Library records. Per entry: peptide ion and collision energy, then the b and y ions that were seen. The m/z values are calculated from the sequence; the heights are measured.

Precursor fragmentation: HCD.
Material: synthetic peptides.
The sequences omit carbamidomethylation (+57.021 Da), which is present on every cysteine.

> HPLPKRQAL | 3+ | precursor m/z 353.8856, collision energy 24
132.102 8 y1
203.139 2 y2
235.119 8 b2
287.179 1 b5^2
308.200 3 y5^2
331.198 1 y3
348.203 14 b3
356.727 35 y6^2
365.230 1 b6^2
413.269 8 y7^2
429.259 4 b7^2
445.256 2 b4
461.795 100 y8^2
464.777 20 b8^2
487.299 7 y4
615.394 4 y5
712.446 58 y6
825.531 2 y7

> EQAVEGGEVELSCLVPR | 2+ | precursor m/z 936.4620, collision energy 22
175.119 3 y1
258.108 13 b2
272.172 100 y2
329.146 21 b3
371.240 20 y3
428.214 20 b4
484.324 5 y4
557.257 14 b5
614.278 4 b6
644.355 12 y5
671.299 4 b7
722.859 5 y13^2
731.387 25 y6
772.393 4 y14^2
800.342 10 b8
807.911 6 y15^2
844.471 15 y7
899.411 11 b9
973.514 29 y8
1028.453 6 b10
1072.582 20 y9
1141.537 7 b11
1201.625 7 y10
1228.569 3 b12
1258.646 11 y11
1315.667 37 y12
1388.600 1 b13
1444.710 35 y13
1501.684 3 b14
1543.778 8 y14
1600.752 16 b15
1614.816 6 y15

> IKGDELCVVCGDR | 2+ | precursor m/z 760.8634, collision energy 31
175.119 20 y1
242.186 17 b2
299.208 3 b3
347.167 8 y3
414.235 9 b4
507.198 17 y4
543.277 9 b5
606.266 20 y5
656.361 6 b6
704.321 80 y12^2
705.335 41 y6
816.392 3 b7
865.365 35 y7
915.460 5 b8
978.450 22 y8
1014.529 4 b9
1107.492 18 y9
1174.559 2 b10
1222.519 10 y10
1279.541 100 y11
1346.608 3 b12
1407.635 3 y12

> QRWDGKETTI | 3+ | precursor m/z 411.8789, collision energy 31
132.102 100 y1
233.150 17 y2
285.167 12 b2
450.720 7 b7^2
471.246 7 b3
501.244 11 b8^2
586.273 38 b4
643.295 75 b5
648.356 7 y6
771.390 17 b6
900.432 10 b7